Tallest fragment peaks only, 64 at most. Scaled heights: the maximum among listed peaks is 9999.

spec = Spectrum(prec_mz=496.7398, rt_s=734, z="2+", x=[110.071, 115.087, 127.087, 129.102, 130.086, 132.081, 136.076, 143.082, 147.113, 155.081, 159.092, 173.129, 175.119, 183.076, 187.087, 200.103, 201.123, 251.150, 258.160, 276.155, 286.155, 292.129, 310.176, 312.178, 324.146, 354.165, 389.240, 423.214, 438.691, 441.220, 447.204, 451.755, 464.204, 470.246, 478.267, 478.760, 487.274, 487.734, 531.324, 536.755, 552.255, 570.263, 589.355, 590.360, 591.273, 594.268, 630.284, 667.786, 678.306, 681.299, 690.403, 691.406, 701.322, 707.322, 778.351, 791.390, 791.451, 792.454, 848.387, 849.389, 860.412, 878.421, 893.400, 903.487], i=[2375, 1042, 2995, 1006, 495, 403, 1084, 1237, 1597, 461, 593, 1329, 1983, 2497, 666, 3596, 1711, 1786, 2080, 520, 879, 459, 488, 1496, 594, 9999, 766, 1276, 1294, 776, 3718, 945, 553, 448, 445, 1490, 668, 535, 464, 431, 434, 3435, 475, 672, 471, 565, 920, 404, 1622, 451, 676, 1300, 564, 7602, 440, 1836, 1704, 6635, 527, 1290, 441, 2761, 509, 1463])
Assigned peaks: 110.071 = immonium H, 159.092 = immonium W, 175.119 = y1, 258.160 = a2, 286.155 = b2, 312.178 = y2, 324.146 = int WH, 354.165 = y5++, 423.214 = b3, 438.691 = y6-NH3++, 441.220 = y3, 447.204 = y6++, 487.734 = precursor-H2O++, 552.255 = b4, 570.263 = y4, 681.299 = b5, 707.322 = y5, 893.400 = y6
Peptide matches:
  VWHEEHR (confidence 99%)
Modified residues: none; Chemical formula: C44H61N15O12; Calculated mass: 991.4624 Da; Precursor error: +2.7 ppm; Explained intensity: 42%; Taxon: Homo sapiens; Measured neutral mass: 991.465 Da

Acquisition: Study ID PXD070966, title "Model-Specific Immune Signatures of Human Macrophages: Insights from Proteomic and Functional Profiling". The sample is from Homo sapiens. The sample: material: PBMC-derived macrophages; treatment: untreated; time: 48 h; medium: RPMI-1640 with 5% human serum and M-CSF. Proteins were cut into peptides with trypsin. Spectra were recorded on Orbitrap Exploris 480 using HCD fragmentation.